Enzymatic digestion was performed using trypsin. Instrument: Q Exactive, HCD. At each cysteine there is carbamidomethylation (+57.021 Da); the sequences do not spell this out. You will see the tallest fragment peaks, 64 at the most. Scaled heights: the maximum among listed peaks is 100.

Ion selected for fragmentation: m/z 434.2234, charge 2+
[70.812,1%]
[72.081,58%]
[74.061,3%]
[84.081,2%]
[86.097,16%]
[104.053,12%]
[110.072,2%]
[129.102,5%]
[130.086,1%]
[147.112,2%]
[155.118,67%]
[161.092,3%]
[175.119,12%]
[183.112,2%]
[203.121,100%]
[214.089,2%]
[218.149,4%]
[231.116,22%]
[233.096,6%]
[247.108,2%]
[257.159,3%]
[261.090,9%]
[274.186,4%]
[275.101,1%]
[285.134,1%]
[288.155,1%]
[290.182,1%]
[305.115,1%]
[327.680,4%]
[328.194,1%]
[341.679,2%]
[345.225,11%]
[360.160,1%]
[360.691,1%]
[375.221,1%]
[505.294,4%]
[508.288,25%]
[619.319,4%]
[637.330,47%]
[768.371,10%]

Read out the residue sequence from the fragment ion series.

Converting the precursor at m/z 434.2234 (2+) to neutral mass gives 866.432 Da.

For the y series, read from the C-terminus and start from water plus a proton (19.018):
y1 175.119: +156.101 = R
y2 274.186: +99.067 = V
y3 345.225: +71.039 = A
y4 508.288: +163.063 = Y
y5 637.330: +129.042 = E
y6 768.371: +131.041 = M
Subtracting the last y ion from MH+: 99.07 = V

Stepping through the b ions from the N-terminus, beginning from a proton (1.007):
b2 231.116: +230.109 = a gap that fits E + T, or M + V (order open)
b3 360.160: +129.044 = E

The peptide assignment is VMEYAVR, for which the calculated mass is 866.432 Da.

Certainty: confident
Fragment matches:
ion	m/z
imm(V)	72.081
imm(M)	104.053
y1	175.119
a2	203.121
b2	231.116
internal ME-CO	233.096
y2-NH3	257.159
internal ME	261.090
y2	274.186
y3-NH3	328.194
y3	345.225
b3	360.160
y4	508.288
y5-H2O	619.319
y5	637.330
y6	768.371